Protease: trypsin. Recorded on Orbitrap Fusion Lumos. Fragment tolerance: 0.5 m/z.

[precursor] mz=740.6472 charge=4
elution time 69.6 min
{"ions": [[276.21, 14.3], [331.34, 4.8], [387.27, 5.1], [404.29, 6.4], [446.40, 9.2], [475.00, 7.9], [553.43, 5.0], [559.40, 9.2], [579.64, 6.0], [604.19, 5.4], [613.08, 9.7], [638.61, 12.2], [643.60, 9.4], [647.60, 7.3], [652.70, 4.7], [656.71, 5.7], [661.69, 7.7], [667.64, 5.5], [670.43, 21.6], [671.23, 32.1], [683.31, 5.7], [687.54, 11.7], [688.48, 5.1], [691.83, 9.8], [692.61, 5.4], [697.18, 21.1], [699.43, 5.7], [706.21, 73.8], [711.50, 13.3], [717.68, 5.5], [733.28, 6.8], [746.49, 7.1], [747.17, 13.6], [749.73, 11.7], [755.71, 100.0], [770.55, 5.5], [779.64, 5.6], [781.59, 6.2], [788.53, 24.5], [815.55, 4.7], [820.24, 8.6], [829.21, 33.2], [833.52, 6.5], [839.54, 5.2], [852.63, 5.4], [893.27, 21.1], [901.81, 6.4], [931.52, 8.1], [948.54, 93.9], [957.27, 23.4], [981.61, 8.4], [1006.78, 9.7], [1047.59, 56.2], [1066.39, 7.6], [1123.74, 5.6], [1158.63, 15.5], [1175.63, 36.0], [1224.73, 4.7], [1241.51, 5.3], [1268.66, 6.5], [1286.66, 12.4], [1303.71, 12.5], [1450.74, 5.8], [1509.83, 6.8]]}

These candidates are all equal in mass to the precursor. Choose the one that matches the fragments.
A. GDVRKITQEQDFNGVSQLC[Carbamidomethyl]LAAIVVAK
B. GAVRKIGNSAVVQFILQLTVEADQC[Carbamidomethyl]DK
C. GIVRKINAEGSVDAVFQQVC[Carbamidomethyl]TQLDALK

C - GIVRKINAEGSVDAVFQQVC[Carbamidomethyl]TQLDALK. Count of matched b and y ions: 2 for A, 4 for B and 29 for C.

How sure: secure, 99%
Peaks accounted for:
y(3): 331.34
y(4): 446.40
y(8)++: 475.00
y(5): 559.40
b(12)++: 613.08
b(18)+++: 638.61
b(6): 667.64
b(13)++ or y(6)-NH3: 670.43
y(6): 687.54
y(6) isotope: 688.48
b(14)-H2O++: 697.18
b(14)++: 706.21
b(15)-H2O++: 746.49
b(15)++: 755.71
y(7)-H2O: 770.55
b(7): 781.59
y(7): 788.53
b(16)-H2O++: 820.24
b(16)++: 829.21
b(8): 852.63
b(17)++: 893.27
y(8)-NH3: 931.52
y(8): 948.54
b(18)++: 957.27
b(9): 981.61
b(19)++: 1006.78
y(9): 1047.59
y(10)-NH3: 1158.63
y(10): 1175.63
b(12): 1224.73
y(11)-NH3: 1286.66
y(11): 1303.71
y(12): 1450.74
b(15): 1509.83